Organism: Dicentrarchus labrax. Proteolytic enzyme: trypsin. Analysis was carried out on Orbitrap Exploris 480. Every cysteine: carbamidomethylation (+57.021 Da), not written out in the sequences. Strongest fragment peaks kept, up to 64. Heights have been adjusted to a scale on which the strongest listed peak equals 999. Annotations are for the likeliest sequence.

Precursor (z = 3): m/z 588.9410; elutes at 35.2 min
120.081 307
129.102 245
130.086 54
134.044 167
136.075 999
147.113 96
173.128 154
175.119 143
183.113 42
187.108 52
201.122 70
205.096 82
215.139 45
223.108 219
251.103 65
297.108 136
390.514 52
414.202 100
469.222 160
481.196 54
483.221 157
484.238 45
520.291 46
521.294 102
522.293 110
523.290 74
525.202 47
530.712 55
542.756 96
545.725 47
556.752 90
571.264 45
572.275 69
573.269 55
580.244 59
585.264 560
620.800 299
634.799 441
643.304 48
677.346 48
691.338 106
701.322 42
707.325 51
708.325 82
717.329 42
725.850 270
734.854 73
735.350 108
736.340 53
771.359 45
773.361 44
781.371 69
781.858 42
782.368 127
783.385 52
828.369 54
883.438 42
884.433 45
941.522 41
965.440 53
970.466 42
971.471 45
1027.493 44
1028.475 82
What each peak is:
* 134.044 = y1 +D
* 297.108 = y2 +Y
* 469.222 = y8^2
* 643.304 = b5
* 771.359 = b6 +Q
* 828.369 = b7 +G
* 965.440 = b8 +H
* 483.221 = b8^2
* 556.752 = b9^2 +F
* 585.264 = b10^2 +G
* 634.799 = b11^2 +V
* 691.338 = b12^2 +I
* 734.854 = b13^2 +S
* 782.368 = y7-18
* 725.850 = b13-18^2
* 173.128 = internal IS-28
* 183.113 = internal IS-18
* 201.122 = internal IS
* 205.096 = internal FG
* 223.108 = internal SY-28
* 251.103 = internal SY
* 120.081 = imm F
* 136.075 = imm Y
* 735.350 = b13^2 13C
First choice: GREYHQGHFGVISYD (99%)
Mods: none; Formula: C79H109N23O24; Intensity explained: 61%; Cleavages seen: 10 of 14; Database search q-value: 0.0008; Protein: Alpha-2-macroglobulin (LOC127362165, A0A8P4G730); Protein positions: 699-713; Protein's organism: Dicentrarchus labrax; Precursor neutral mass: 1763.801 Da; Specificity: one end was not made by the enzyme